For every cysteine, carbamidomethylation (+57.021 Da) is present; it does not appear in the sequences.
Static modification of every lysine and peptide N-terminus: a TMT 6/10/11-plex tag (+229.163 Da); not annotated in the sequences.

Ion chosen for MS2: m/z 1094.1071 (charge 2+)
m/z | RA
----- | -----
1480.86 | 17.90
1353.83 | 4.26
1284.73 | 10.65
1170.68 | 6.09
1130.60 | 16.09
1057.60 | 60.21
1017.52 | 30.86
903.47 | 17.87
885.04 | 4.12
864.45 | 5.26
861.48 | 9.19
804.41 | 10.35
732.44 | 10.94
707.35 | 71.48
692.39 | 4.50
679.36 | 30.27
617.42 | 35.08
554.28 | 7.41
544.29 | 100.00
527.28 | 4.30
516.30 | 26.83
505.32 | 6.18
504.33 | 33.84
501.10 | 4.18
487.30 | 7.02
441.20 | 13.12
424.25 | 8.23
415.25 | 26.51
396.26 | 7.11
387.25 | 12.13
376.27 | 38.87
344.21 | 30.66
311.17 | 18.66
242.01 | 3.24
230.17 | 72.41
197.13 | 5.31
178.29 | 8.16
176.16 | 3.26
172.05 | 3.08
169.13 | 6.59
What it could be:
#1 NAEYPVNLPVEDIQK (confident, 99%)
PTMs: only the fixed ones
Theoretical neutral mass: 2186.1989 Da
Intensity explained: 93%
Backbone bonds with an ion: 13 of 14
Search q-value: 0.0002
Protein's organism: Mus musculus
Interpreted peaks: 544.29: b3, 230.17: tag ion, 707.35: b4, 1057.60: y7, 376.27: y1, 617.42: y3, 504.33: y2, 1017.52: b7, 344.21: b1, 679.36: a4, 516.30: a3, 415.25: b2, 311.17: internal PVN, 1480.86: y11, 903.47: b6, 1130.60: b8, 441.20: internal PVED, 387.25: a2, 732.44: y4, 1284.73: y9, 804.41: b5, 861.48: y5, 424.25: internal PVNL, 554.28: internal PVEDI, 487.30: y2-17, 169.13: internal PV-28, 1170.68: y8, 197.13: internal PV

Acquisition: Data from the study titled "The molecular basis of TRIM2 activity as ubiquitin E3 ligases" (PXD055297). Species listed for the study: Homo sapiens and Mus musculus. Recorded for this sample: method: TMT isobaric labelling, high pH reversed-phase fractionation, nanoLC-MS/MS DDA; fraction: fraction 10. The peptides come from proteins digested with trypsin. Peptide fragmentation: HCD.